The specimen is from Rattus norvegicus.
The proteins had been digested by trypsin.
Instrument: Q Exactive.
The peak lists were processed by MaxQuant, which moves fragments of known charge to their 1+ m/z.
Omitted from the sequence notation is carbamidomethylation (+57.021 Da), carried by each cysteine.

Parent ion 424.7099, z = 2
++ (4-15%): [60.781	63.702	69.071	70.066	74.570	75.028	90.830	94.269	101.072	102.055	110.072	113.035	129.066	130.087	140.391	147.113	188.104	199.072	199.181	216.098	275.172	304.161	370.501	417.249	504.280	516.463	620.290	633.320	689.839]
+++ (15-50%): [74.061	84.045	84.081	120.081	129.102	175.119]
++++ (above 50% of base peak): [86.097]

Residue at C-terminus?
Residue: arginine (R).

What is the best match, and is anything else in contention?
TNESLER, very strong

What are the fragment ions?
74.061  a1
84.045  immonium E-H2O
86.097  immonium L/I
102.055  immonium E
175.119  y1
188.104  a2
199.072  b2-NH3
216.098  b2
304.161  y2
417.249  y3
504.280  y4
633.320  y5

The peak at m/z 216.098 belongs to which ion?
The peak at m/z 216.098 comes from b2, that is, the first 2 residues (TN), charge 1+.

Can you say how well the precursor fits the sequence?
The m/z calculates to 424.7091, so the error is +2.0 ppm.

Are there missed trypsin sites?
Zero.